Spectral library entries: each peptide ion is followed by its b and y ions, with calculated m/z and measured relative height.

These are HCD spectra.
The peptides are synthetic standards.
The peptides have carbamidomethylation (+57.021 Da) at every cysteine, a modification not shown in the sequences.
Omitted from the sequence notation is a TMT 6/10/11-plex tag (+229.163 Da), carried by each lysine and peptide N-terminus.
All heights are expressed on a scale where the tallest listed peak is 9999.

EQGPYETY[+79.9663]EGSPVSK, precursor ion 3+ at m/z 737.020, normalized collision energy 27
330.218 9599 y4++
359.213 300 b1
373.734 1000 y5++
376.276 1600 y1
463.308 5000 y2
487.271 400 b2
544.293 700 b3
562.376 1400 y3
638.805 400 y9++
659.429 9999 y4
746.461 800 y5
803.482 2800 y6
804.409 1899 b5
932.525 900 y7
933.452 4099 b6
1034.499 1300 b7
1277.529 800 b8
1406.571 800 b9
1463.593 400 b10
1550.625 1200 b11

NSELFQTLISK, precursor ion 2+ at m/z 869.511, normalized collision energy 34
344.213 4699 b1
376.276 6601 y1
431.245 2199 b2
463.308 9999 y2
560.288 8197 b3
576.392 6498 y3
673.372 7699 b4
689.476 3999 y4
790.524 5698 y5
820.440 5800 b5
918.582 4099 y6
948.499 4599 b6
1049.547 3200 b7
1065.651 3999 y7
1162.631 3601 b8
1178.735 2600 y8
1275.715 3200 b9
1307.777 900 y9
1362.747 1500 b10
1394.809 1600 y10

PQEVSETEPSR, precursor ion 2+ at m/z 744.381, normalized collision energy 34
175.119 2500 y1
327.223 100 b1
359.204 9999 y3
455.282 1300 b2
488.246 500 y4
584.324 2700 b3
589.294 3200 y5
683.393 1999 b4
718.337 400 y6
770.425 700 b5
805.369 1300 y7
899.467 2199 b6
904.437 1400 y8
1000.515 900 b7
1033.480 600 y9
1129.557 4499 b8
1161.538 400 y10
1313.642 700 b10

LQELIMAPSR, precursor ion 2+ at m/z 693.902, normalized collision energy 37
175.119 6098 y1
343.254 6801 b1
359.204 3401 y3
430.241 2700 y4
471.313 3100 b2
561.281 2600 y5
600.355 8197 b3
674.365 2500 y6
713.440 9999 b4
787.449 4199 y7
826.524 9599 b5
916.492 3000 y8
957.564 6401 b6
1028.601 4599 b7
1044.551 6899 y9